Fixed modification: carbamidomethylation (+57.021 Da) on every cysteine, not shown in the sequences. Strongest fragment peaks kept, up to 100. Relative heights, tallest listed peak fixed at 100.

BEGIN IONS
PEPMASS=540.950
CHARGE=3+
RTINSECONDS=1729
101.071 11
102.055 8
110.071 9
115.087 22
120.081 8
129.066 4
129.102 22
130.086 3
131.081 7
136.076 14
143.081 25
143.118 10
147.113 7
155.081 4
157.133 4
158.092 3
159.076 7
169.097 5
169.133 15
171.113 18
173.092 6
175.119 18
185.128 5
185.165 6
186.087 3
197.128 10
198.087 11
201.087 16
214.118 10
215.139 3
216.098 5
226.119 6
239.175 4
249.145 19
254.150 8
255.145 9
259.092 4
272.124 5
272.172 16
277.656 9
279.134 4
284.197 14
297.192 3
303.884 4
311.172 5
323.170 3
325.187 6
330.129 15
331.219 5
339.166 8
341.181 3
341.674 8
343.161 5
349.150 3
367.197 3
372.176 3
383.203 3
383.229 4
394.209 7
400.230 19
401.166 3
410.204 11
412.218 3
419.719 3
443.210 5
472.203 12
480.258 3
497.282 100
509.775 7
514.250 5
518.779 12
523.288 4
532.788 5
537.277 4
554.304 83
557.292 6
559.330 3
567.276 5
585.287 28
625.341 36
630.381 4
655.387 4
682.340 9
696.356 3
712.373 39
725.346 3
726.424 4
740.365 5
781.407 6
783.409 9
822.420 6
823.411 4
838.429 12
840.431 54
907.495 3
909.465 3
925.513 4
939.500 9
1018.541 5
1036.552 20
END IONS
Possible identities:
* AAAEELPVGASAGPQPR - very strong
Elemental formula: C69H113N21O24
Matched intensity: 76%
Bond coverage: 15 of 16
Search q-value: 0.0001
Order not fixed by the main ion series: none
Peak assignments: 101.07 Imm-Q; 102.06 Imm-E; 115.09 a2; 129.07 int. GA; 131.08 int. AS-CO; 143.08 b2; 155.08 int. GP; 158.09 y1-NH3; 159.08 int. AS; 169.13 int. PV-CO; 173.09 int. AE-CO; 175.12 y1; 197.13 int. PV; 198.09 int. GAS-H2O; 201.09 int. AE; 214.12 b3; 216.10 int. GAS; 226.12 int. PQ; 249.15 y4^2+; 254.15 int. PVG; 255.15 y2-NH3; 259.09 int. EE; 272.12 int. AAE; 272.17 y2; 277.66 y5^2+; 323.17 int. PQP; 325.19 int. PVGA; 330.13 int. AEE; 343.16 b4; 372.18 int. EEL; 383.20 y3-NH3; 400.23 y3; 401.17 int. AAEE; 412.22 int. PVGAS; 443.21 int. AEEL; 472.20 b5; 480.26 y4-NH3; 497.28 y4; 509.78 y11-H2O^2+; 518.78 y11^2+; 537.28 y5-NH3; 554.30 y5; 557.29 a6; 567.28 b6-H2O; 585.29 b6; 625.34 y6; 682.34 b7; 712.37 y7; 781.41 b8; 783.41 y8; 822.42 y9-H2O; 823.41 y9-NH3; 838.43 b9; 840.43 y9; 909.47 b10; 939.50 y10; 1018.54 y11-H2O; 1036.55 y11

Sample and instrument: Source species: Homo sapiens. Recorded for this sample: material: right atrium biopsy; clinical group: mitral valve regurgitation; fraction: 7. The digesting enzyme was trypsin. The instrument in this experiment was Q Exactive; ions were fragmented by HCD.